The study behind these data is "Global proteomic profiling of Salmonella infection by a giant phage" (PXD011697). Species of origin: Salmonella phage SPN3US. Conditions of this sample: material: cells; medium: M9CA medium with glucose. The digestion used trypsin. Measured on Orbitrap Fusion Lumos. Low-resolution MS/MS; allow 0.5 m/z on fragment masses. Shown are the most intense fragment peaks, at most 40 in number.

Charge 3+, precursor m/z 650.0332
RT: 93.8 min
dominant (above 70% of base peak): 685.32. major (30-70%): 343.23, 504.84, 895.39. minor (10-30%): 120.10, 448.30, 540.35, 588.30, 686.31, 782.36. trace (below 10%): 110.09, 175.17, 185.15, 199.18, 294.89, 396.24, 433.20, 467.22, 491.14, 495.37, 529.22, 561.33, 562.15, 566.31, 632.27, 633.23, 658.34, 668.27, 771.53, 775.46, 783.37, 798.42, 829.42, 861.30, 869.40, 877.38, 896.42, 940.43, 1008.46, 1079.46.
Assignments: y1 +R = 175.17, y4 +STQ = 491.14, y5 +P = 588.30, y6 +P = 685.32, y6²⁺ = 343.23, y7 +L = 798.42, y8 +A = 869.40, y9 +A = 940.43, b5 = 467.22, b6 +V = 566.31, b8 +SE = 782.36, b9 +I = 895.39, b9²⁺ = 448.30, b10 +I = 1008.46, b10²⁺ = 504.84, b11 +A = 1079.46, b11²⁺ = 540.35, b13²⁺ +AL = 632.27, y6-NH3 = 668.27, b9-H2O = 877.38, y6+i = 686.31, b8+i = 783.37, b9+i = 896.42
Matches:
1. APAQVVSEIIAALPPSTQR: 0.99
Modifications: none; Calculated monoisotopic mass: 1947.0789 Da; Precursor mass error: -0.6 ppm; Share of listed intensity explained: 81%; Bond coverage: 11 of 18; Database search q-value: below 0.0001; Neutral mass: 1947.078 Da; Order taken from the database: A1-V5, S7-E8, S16-Q18